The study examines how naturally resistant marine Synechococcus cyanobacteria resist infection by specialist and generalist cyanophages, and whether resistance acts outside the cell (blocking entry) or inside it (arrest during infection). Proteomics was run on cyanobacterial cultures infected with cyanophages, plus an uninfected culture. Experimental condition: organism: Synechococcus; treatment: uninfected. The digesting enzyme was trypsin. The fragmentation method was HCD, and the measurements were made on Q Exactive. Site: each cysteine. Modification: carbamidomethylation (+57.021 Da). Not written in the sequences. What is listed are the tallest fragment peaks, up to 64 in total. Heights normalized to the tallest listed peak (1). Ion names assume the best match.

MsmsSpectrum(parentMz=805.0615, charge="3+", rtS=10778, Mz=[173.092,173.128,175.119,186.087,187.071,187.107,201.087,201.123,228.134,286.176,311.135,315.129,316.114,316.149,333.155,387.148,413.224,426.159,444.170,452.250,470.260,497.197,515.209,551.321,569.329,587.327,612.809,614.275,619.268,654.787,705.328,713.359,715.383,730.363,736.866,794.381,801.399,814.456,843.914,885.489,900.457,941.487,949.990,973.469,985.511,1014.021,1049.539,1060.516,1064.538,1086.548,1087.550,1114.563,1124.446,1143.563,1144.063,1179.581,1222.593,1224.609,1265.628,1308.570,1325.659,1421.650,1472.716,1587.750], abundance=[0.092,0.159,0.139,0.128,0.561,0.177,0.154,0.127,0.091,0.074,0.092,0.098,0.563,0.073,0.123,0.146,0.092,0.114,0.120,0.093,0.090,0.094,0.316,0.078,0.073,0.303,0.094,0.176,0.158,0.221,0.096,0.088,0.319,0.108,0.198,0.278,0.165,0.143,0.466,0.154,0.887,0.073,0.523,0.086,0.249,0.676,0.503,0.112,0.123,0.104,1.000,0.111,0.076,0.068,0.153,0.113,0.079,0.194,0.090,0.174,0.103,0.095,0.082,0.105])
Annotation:
175.119 y1
413.224 y3
705.328 y5
1087.550 y9
1224.609 y10
612.809 y10++
1325.659 y11
1472.716 y12
736.866 y12++
1587.750 y13
794.381 y13++
843.914 y14++
900.457 y15++
949.990 y16++
985.511 y17++
1014.021 y18++
1049.539 y19++
187.071 b2
316.114 b3
387.148 b4
444.170 b5
515.209 b6
614.275 b7
973.469 y8-NH3
426.159 b5-H2O
497.197 b6-H2O
1060.516 b20-H2O++
173.092 int AE-CO
187.107 int SV
201.087 int AE
228.134 int GAV
286.176 int SVV
Possible sequences:
#1 DAEAGAVLVDFTHPSVVYEHTR (very strong)
Mods: none
Elemental formula: C107H161N29O35
Precursor mass error: -3.4 ppm
Intensity explained: 68%
Bonds covered: 15 of 21
Precursor neutral mass: 2412.163 Da
Order taken from the database: D1-A2, P14-V17, Y18-E19, H20-T21